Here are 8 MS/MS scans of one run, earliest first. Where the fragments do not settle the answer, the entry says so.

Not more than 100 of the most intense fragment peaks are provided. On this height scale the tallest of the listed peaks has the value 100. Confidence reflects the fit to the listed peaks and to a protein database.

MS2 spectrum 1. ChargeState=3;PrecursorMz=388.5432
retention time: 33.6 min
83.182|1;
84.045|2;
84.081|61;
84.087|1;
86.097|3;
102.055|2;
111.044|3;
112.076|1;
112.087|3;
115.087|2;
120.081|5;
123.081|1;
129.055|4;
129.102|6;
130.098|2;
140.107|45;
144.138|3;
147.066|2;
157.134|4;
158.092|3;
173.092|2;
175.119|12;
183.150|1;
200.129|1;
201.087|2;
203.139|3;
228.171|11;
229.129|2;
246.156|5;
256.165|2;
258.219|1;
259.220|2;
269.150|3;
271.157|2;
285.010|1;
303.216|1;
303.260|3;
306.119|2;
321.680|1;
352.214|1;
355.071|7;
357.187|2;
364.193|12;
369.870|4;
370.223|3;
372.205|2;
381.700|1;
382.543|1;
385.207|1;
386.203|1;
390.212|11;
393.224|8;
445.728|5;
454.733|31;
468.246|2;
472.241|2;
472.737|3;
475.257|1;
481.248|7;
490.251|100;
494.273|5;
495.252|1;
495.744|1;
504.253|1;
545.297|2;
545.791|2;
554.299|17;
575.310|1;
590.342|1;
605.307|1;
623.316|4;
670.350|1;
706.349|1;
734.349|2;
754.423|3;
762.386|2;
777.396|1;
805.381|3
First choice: K(+56.03)AERETFAR, high
Mods: propionylation on K1
Elemental formula: C50H82N16O16
Taxon: Homo sapiens
Ions assigned: 490.25 (y8++) | 454.73 (y7++) | 175.12 (y1) | 390.21 (y6++) | 228.17 (a2) | 393.22 (y3) | 481.25 (y8-H2O++) | 246.16 (y2) | 445.73 (y7-H2O++) | 494.27 (y4) | 120.08 (Imm-F) | 157.13 (a1) | 623.32 (y5) | 158.09 (y1-NH3) | 112.09 (Imm-R-NH3) | 762.39 (y6-NH3) | 271.16 (b4++) | 173.09 (int AE-CO) | 102.06 (Imm-E) | 256.17 (b2) | 201.09 (int AE) | 229.13 (y2-NH3) | 357.19 (int AER) | 84.05 (Imm-E-H2O) | 495.25 (b8++) | 381.70 (y6-NH3++) | 382.54 (parent-H2O+++) | 670.35 (b5) | 605.31 (y5-H2O) | 385.21 (b3) | 386.20 (b6++)

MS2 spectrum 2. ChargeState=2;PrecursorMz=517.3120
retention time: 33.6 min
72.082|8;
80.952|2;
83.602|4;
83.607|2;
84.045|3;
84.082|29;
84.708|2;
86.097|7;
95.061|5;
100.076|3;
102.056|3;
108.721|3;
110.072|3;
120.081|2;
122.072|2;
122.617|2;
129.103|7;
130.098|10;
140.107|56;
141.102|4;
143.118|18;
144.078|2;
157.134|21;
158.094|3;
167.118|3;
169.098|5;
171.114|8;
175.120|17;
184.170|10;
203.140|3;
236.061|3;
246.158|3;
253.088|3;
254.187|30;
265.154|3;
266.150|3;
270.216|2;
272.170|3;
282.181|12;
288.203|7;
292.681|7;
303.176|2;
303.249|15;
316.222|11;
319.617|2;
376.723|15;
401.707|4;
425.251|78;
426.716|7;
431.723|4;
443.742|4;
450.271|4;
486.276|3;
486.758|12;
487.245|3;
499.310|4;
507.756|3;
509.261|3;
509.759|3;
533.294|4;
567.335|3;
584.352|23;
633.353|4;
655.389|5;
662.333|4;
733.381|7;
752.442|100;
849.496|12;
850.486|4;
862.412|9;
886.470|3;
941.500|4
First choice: K(+56.03)PPAPK(+56.03)QR, high; (+56.03)-KPPAPK(+56.03)QR, very low
Mods: propionylation on K1 and propionylation on K6
Elemental formula: C47H80N14O12
Taxon: Homo sapiens
Ions assigned for the first candidate: 752.44 (y6) | 425.25 (y7++) | 254.19 (a2) | 584.35 (y4) | 157.13 (a1) | 175.12 (y1) | 376.72 (y6++) | 282.18 (b2) | 849.50 (y7) | 292.68 (y4++) | 655.39 (y5) | 169.10 (int PA) | 141.10 (int PA-CO) | 450.27 (b4) | 84.05 (Imm-Q-NH3) | 266.15 (int PPA) | 265.15 (b2-NH3) | 158.09 (y1-NH3) | 303.18 (y2)

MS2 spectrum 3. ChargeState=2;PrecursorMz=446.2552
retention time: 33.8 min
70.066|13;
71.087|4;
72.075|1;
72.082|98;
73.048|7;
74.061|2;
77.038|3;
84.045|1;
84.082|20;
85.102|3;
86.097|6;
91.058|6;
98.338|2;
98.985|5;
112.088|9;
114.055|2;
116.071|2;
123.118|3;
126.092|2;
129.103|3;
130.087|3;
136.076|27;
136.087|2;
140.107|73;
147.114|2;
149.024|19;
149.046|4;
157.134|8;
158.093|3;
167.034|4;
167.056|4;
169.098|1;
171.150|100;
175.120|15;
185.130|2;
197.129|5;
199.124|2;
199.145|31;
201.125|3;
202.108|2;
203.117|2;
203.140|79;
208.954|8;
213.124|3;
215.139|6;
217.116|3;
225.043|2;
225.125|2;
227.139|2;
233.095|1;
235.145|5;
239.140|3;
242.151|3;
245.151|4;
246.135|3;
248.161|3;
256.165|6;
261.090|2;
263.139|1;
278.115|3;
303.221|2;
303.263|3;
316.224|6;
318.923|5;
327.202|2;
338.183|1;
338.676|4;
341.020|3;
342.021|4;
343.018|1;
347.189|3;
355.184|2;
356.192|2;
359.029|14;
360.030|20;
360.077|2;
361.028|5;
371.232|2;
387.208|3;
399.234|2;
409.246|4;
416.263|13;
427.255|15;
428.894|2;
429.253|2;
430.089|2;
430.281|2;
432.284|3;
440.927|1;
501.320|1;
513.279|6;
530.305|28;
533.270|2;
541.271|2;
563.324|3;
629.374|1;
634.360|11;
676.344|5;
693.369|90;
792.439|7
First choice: VVYNGK(+56.03)R, high
Mods: propionylation on K6
Elemental formula: C40H66N12O11
Taxon: Homo sapiens
Ions assigned: 171.15 (a2) | 72.08 (Imm-V) | 693.37 (y5) | 199.15 (b2) | 530.31 (y4) | 136.08 (Imm-Y) | 175.12 (y1) | 416.26 (y3) | 112.09 (Imm-R-NH3) | 792.44 (y6) | 513.28 (y4-NH3) | 676.34 (y5-NH3) | 235.15 (int VY-CO) | 338.68 (y5-NH3++) | 158.09 (y1-NH3) | 347.19 (y5++) | 242.15 (int GK(+56.03)) | 278.12 (int YN) | 399.23 (y3-NH3) | 356.19 (int NGK(+56.03)) | 533.27 (b5) | 263.14 (int VY)

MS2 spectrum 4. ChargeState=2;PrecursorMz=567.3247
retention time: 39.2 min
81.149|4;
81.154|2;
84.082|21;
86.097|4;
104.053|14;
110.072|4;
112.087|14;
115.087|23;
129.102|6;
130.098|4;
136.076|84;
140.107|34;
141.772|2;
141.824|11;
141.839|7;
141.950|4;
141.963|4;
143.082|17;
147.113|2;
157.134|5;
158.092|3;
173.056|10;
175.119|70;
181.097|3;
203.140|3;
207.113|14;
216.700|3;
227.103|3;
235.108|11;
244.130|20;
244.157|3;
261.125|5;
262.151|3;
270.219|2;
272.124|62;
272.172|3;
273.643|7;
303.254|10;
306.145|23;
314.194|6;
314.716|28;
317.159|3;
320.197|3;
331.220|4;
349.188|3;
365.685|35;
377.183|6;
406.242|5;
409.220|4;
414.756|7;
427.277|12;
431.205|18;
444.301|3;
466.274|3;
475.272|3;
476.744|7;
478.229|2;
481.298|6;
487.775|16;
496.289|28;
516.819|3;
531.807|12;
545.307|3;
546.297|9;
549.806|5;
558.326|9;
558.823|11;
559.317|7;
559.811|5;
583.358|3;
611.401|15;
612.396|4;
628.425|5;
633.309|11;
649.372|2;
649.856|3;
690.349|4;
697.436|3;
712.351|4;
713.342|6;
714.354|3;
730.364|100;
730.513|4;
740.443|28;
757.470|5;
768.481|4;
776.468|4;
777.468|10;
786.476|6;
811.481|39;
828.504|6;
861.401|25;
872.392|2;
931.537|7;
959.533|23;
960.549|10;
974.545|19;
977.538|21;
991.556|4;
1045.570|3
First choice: AAYAEK(+56.03)LRR, high
Mods: propionylation on K6
Elemental formula: C50H84N16O14
Taxon: Homo sapiens
Ions assigned: 136.08 (Imm-Y) | 175.12 (y1) | 811.48 (y6-NH3) | 740.44 (y5-NH3) | 496.29 (y7++) | 314.72 (y4++) | 959.53 (b8) | 115.09 (a2) | 306.15 (b3) | 974.55 (y7-NH3) | 143.08 (b2) | 487.78 (y7-NH3++) | 611.40 (y4-NH3) | 207.11 (int AY-CO) | 112.09 (Imm-R-NH3) | 427.28 (y3-NH3) | 531.81 (y8++) | 235.11 (int AY) | 558.33 (parent-H2O++) | 414.76 (y6++) | 931.54 (a8) | 828.50 (y6) | 377.18 (b4) | 314.19 (y2-NH3) | 406.24 (y6-NH3++) | 628.43 (y4) | 757.47 (y5) | 86.10 (Imm-L/I) | 331.22 (y2) | 690.35 (b6) | 158.09 (y1-NH3) | 444.30 (y3) | 349.19 (a4) | 583.36 (int EK(+56.03)LR)

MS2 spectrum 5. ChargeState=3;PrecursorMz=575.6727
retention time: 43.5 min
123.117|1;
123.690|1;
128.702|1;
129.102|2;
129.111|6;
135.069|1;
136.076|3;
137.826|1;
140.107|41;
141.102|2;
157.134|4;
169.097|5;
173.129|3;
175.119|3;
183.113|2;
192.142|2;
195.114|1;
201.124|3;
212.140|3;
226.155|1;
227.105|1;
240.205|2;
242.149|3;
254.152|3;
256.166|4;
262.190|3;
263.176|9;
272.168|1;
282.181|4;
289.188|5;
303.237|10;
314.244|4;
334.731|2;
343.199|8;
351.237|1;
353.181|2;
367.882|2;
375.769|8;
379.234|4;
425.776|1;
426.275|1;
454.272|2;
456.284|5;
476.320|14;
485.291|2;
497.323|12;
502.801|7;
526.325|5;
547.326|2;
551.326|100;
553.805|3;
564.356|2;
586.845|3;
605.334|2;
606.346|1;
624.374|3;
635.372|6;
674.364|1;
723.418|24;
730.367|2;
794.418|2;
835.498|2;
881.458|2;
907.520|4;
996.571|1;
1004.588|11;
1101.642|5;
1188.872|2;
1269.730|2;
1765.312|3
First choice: no confident match

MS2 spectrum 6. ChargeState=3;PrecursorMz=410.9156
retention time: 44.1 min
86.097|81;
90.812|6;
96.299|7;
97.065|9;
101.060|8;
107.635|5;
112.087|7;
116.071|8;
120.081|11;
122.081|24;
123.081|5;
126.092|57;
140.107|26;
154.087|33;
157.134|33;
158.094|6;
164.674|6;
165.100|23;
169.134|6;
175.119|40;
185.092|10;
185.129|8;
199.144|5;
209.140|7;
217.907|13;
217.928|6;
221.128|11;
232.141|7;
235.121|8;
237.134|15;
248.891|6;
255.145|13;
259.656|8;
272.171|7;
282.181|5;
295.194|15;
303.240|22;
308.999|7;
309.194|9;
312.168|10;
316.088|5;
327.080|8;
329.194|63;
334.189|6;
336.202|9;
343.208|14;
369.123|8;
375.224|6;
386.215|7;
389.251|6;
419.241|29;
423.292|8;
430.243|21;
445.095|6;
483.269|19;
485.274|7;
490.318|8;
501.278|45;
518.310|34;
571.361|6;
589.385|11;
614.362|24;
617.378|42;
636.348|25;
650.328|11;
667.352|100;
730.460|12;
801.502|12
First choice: K(+56.03)PHVVIATPGR, moderate; (+56.03)-KPHVVIATPGR, very low
Taxon: Homo sapiens
Ions assigned for the first candidate: 86.10 (Imm-L/I) | 329.19 (y3) | 501.28 (y5) | 617.38 (b5) | 175.12 (y1) | 518.31 (b4) | 157.13 (a1) | 419.24 (b3) | 614.36 (y6) | 165.10 (y3++) | 430.24 (y4) | 483.27 (y5-H2O) | 237.13 (int HV) | 730.46 (b6) | 801.50 (b7) | 589.39 (a5) | 312.17 (y3-NH3) | 309.19 (b5++) | 336.20 (int HVV) | 185.13 (int IA) | 490.32 (a4) | 259.66 (b4++) | 235.12 (int PH) | 209.14 (int HV-CO) | 232.14 (y2) | 112.09 (Imm-R-NH3) | 158.09 (y1-NH3) | 334.19 (int PHV) | 282.18 (b2) | 199.14 (int VV)

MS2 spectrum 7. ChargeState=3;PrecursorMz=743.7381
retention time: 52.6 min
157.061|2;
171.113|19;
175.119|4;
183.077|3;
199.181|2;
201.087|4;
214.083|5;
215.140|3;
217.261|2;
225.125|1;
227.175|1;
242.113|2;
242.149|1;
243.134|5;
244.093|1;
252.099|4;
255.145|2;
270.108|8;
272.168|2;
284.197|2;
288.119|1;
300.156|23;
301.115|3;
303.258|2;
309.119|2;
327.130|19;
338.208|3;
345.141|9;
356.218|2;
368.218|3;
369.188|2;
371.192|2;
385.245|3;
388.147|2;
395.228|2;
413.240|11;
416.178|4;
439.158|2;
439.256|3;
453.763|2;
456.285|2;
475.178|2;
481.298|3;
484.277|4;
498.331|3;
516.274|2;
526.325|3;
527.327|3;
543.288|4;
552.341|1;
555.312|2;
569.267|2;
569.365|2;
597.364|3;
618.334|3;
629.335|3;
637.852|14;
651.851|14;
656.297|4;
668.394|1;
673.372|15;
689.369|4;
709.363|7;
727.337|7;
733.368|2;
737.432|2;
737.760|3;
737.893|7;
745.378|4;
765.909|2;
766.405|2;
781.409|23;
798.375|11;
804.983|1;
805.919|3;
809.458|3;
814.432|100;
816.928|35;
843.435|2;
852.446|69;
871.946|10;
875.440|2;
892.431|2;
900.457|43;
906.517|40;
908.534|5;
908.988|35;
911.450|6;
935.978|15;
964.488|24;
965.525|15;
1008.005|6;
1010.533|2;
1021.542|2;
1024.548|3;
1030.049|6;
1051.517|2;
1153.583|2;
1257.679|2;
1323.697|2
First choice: GLELLAASEAPRDPPGQAK(+56.03)PR, high
Mods: propionylation on K19
Elemental formula: C97H161N29O31
Taxon: Homo sapiens
Ions assigned: 852.45 (y16++) | 906.52 (y8) | 816.93 (y15++) | 908.99 (y17++) | 781.41 (y14++) | 300.16 (b3) | 171.11 (b2) | 673.37 (y12++) | 965.53 (y18++) | 637.85 (y11++) | 413.24 (b4) | 270.11 (int ASE-H2O) | 737.89 (y13++) | 1030.05 (y19++) | 243.13 (int LE) | 175.12 (y1) | 201.09 (int EA) | 629.34 (y11-NH3++) | 809.46 (y7) | 597.36 (b6) | 498.33 (a5) | 215.14 (int LE-CO) | 385.25 (a4) | 338.21 (int LEL-H2O) | 527.33 (y4) | 183.08 (int EA-H2O) | 526.33 (b5) | 453.76 (y8++) | 843.44 (b17-NH3++) | 395.23 (b4-H2O) | 255.15 (y2-NH3) | 1021.54 (y9) | 272.17 (y2) | 369.19 (int PRD) | 356.22 (int LEL) | 569.37 (a6) | 199.18 (int LL-CO) | 1257.68 (y11-NH3) | 1323.70 (b13) | 225.13 (int LE-H2O) | 668.39 (b7) | 227.18 (int LL) | 288.12 (int ASE)

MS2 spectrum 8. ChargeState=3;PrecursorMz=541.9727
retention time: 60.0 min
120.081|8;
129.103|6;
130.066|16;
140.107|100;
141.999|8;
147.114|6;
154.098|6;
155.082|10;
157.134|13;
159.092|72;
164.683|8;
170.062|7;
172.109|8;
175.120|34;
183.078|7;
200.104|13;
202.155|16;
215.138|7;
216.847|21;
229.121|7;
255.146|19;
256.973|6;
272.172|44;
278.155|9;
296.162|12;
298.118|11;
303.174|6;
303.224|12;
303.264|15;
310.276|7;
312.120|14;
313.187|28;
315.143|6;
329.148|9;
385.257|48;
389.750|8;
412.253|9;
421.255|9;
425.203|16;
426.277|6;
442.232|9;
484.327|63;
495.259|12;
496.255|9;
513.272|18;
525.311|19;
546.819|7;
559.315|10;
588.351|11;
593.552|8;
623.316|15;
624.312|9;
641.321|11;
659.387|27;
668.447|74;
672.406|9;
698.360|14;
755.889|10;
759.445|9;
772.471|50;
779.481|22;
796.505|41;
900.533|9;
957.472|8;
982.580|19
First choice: QAELAQWQK(+56.03)VLPR as its M+1 isotope, high
Mods: propionylation on K9
Elemental formula: C74H119N21O20
Taxon: Homo sapiens
Ions assigned: 668.45 (y5) | 159.09 (Imm-W) | 484.33 (y4) | 385.26 (y3) | 272.17 (y2) | 796.51 (y6) | 175.12 (y1) | 313.19 (int QK(+56.03)) | 779.48 (y6-NH3) | 255.15 (y2-NH3) | 982.58 (y7) | 513.27 (b5) | 425.20 (b4-NH3) | 623.32 (b6-H2O) | 312.12 (b3-NH3) | 200.10 (b2) | 495.26 (b5-H2O) | 641.32 (b6) | 329.15 (b3) | 412.25 (int QK(+56.03)V) | 442.23 (b4) | 172.11 (a2) | 183.08 (b2-NH3)

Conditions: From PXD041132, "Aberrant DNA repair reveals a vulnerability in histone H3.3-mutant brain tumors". The analysed material came from Homo sapiens. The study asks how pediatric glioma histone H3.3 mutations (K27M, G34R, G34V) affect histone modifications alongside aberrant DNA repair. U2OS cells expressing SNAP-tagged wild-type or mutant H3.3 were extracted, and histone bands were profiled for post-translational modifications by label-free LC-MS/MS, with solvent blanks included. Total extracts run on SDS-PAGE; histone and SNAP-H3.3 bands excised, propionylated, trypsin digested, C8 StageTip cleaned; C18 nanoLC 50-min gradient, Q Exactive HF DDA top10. Recorded for this sample: strain: U2OS; material: cells (histone gel bands from total extract). Digestion enzyme: trypsin. Note that the data were acquired on Q Exactive HF with HCD fragmentation.